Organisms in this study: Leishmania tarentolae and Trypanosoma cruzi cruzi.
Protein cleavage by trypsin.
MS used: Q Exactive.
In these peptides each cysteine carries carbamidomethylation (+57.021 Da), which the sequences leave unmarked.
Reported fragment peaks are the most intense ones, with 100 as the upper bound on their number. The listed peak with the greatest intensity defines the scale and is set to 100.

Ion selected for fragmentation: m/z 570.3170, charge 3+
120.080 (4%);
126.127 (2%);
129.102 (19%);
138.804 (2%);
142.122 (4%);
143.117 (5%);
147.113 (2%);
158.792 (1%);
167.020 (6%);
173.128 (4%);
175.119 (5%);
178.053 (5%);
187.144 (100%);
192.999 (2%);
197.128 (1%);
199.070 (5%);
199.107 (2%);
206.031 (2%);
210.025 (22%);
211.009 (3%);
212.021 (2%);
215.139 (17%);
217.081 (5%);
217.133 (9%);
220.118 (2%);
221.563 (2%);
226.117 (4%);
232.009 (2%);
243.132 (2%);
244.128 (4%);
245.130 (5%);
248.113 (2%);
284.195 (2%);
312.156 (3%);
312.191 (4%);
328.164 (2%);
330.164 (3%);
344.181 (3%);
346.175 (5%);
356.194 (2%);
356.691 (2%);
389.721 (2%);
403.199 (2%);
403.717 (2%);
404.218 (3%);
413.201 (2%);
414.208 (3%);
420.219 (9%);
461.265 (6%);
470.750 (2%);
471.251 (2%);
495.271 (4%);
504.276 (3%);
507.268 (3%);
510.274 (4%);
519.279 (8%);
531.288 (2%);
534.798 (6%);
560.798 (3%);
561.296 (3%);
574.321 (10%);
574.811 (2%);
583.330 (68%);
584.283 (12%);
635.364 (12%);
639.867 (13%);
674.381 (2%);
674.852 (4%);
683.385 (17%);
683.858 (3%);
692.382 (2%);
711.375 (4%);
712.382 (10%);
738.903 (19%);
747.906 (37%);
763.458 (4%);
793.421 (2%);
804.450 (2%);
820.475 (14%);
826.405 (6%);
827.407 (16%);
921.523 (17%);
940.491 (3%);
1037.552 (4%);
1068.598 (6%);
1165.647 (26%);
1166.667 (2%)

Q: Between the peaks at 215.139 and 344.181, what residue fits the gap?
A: A residue mass of 129.043, that of glutamate (E), matches the observed gap of 129.042.

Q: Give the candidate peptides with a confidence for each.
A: TLESLPFTGKGGRFAK
P(correct): 99%

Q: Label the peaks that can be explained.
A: 120.080 = imm. F | 129.102 = y1-H2O | 147.113 = y1 | 187.144 = a2 | 197.128 = b2-H2O | 199.070 = internal ES-H2O | 215.139 = b2 | 217.081 = internal ES | 217.133 = internal PF-CO | 243.132 = internal LE | 245.130 = internal PF | 312.156 = internal LES-H2O | 328.164 = internal PFT-H2O | 330.164 = internal LES | 344.181 = b3 | 346.175 = internal PFT | 403.199 = internal PFTG | 413.201 = b4-H2O | 461.265 = y9²⁺ | 531.288 = internal PFTGK | 534.798 = y10²⁺ | 574.321 = y11-H2O²⁺ | 574.811 = y11-NH3²⁺ | 583.330 = y11²⁺ | 635.364 = y6 | 639.867 = y12²⁺ | 674.381 = y13-H2O²⁺ | 683.385 = y13²⁺ | 738.903 = y14-H2O²⁺ | 747.906 = y14²⁺ | 763.458 = y7 | 804.450 = y15²⁺ | 820.475 = y8 | 921.523 = y9 | 1068.598 = y10 | 1165.647 = y11